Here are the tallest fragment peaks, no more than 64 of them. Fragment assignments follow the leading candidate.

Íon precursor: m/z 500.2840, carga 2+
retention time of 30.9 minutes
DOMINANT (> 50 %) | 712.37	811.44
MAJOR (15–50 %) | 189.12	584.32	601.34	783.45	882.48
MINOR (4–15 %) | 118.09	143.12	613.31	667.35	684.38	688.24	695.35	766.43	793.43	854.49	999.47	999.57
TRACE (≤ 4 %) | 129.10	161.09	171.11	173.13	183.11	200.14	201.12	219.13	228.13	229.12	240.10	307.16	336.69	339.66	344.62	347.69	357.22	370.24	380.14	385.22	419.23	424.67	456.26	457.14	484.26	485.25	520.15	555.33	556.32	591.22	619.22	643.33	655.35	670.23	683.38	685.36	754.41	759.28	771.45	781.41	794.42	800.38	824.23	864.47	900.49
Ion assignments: y1 +V = 118.09, y2 +A = 189.12, y7 = 771.45, y8 +E = 900.49, b2 +VE = 229.12, b3 +R = 385.22, b4 +A = 456.26, b5 +Q = 584.32, b6 +Q = 712.37, b7 +V = 811.44, b8 +A = 882.48, y2-18 = 171.11, y7-17 = 754.41, b6-17 = 695.35, b6-18(2+) = 347.69, b7-18 = 793.43, b7-17 = 794.42, b8-18 = 864.47, a2 = 201.12, a5 = 556.32, a6 = 684.38, a7 = 783.45, a8 = 854.49, prec = 999.57, int QV-28 = 200.14, int QV = 228.13, int RAQQ = 484.26, int ERAQ = 485.25
Hits:
  VERAQQVAV	0.99
PTMs: none | Molecular formula: C42H74N14O14 | Calculated monoisotopic mass: 998.5509 Da | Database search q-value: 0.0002 | Precursor neutral mass: 998.553 Da | Stretches of unproven order: none

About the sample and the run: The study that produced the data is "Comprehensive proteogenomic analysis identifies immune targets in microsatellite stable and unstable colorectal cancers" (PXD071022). Origin (species): Homo sapiens. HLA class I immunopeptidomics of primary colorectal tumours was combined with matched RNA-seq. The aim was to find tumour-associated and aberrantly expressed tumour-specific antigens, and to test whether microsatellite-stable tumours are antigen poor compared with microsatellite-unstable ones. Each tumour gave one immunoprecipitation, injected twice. Enzyme: none (no digestion step). Which instrument? Orbitrap Ascend.